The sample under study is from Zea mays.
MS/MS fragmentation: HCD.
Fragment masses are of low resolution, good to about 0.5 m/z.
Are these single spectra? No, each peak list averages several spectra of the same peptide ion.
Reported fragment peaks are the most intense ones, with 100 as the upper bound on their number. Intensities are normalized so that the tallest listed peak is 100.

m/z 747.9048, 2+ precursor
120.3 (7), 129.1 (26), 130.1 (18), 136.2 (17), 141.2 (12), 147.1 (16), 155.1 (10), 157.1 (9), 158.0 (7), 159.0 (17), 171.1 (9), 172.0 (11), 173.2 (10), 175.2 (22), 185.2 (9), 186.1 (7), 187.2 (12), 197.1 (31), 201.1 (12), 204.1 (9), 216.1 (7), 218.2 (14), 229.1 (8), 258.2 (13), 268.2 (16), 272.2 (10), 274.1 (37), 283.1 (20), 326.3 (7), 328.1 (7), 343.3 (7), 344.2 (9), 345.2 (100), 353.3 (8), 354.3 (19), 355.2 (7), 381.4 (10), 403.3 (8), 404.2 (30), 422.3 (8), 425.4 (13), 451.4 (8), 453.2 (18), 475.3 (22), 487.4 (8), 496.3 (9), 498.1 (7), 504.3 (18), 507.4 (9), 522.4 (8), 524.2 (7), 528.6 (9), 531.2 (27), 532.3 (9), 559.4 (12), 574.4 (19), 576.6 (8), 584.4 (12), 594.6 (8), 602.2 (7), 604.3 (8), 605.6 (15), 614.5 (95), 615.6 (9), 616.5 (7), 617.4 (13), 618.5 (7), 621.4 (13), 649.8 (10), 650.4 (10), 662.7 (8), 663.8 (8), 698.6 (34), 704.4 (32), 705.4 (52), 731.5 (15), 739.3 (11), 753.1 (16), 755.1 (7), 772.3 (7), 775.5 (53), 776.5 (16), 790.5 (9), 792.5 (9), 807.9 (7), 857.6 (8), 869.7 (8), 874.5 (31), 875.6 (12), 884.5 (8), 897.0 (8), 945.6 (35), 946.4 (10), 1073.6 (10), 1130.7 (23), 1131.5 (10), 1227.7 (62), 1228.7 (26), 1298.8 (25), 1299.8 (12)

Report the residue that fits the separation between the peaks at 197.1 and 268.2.
The spacing of 71.1 matches alanine (A), whose residue mass is 71.0.

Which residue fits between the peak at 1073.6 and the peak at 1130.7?
Difference 57.1, in line with glycine (G) (residue mass 57.0).

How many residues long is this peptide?
16 amino acid residues.

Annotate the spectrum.
175.2 is y1, 403.3 is y4, 504.3 is y5, 617.4 is y6, 704.4 is y7, 775.5 is y8, 874.5 is y9, 945.6 is y10, 1073.6 is y11, 1130.7 is y12, 1227.7 is y13, 614.5 is y13++, 1298.8 is y14, 698.6 is y15++, 197.1 is b2, 268.2 is b3, 422.3 is b5, 621.4 is b7, 272.2 is y2-NH3, 487.4 is y5-NH3, 857.6 is y9-NH3, 404.2 is b5-H2O, 604.3 is b7-NH3, 522.4 is a6, 739.3 is precursor-H2O++, 776.5 is y8 13C, 875.6 is y9 13C, 946.4 is y10 13C, 1131.5 is y12 13C, 1228.7 is y13 13C, 1299.8 is y14 13C

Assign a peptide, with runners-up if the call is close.
VPAPGQAVASLTGGNR, 99%

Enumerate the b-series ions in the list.
b2, b3, b5 and b7.

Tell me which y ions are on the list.
y1, y4, y5, y6, y7, y8, y9, y10, y11, y12, y13, y14 and y15.

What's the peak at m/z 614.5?
That's y13++ at m/z 614.5, in other words the last 13 residues (PGQAVASLTGGNR), charge 2+.